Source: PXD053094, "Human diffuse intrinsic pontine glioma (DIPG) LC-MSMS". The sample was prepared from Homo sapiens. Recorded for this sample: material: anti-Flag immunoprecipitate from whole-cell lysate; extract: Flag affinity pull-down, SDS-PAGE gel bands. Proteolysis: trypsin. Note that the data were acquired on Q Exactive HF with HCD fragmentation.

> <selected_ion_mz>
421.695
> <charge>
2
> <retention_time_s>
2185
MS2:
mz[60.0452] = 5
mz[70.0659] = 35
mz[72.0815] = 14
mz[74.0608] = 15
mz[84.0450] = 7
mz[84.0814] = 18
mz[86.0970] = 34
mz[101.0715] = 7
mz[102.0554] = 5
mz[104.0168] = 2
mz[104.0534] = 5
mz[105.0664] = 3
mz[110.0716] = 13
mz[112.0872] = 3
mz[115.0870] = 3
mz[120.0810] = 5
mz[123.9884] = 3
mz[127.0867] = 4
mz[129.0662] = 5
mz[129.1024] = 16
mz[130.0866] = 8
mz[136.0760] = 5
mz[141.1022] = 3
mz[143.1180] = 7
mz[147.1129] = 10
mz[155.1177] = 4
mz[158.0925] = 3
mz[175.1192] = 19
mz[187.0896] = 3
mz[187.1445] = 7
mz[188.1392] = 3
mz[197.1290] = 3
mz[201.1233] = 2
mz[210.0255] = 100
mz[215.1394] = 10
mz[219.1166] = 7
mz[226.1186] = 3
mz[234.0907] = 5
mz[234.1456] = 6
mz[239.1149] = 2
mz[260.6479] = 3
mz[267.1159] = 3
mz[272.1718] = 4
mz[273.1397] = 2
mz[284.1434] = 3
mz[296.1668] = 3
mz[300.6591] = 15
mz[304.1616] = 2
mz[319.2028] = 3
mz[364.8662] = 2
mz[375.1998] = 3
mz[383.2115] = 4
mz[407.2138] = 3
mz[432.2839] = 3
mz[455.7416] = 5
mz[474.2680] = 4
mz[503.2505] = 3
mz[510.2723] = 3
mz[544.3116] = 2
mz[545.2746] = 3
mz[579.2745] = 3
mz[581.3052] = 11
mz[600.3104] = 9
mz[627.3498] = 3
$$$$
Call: SC[Propionamide]GYSVR, 85%
Molecular formula: C34H55N11O12S
Backbone bonds with an ion: 2 of 6
From protein: ATP-dependent RNA helicase A (DHX9, Q08211)
Position in protein: 468-474
Neutral mass: 841.375 Da
Order taken from the database: S1-C2, G3-V6
Peak assignments:
y1 175.12
y5 581.31
y1-NH3 158.09
a1 60.05
a2 234.09
V immonium 72.08
R-NH3 immonium 112.09
Y immonium 136.08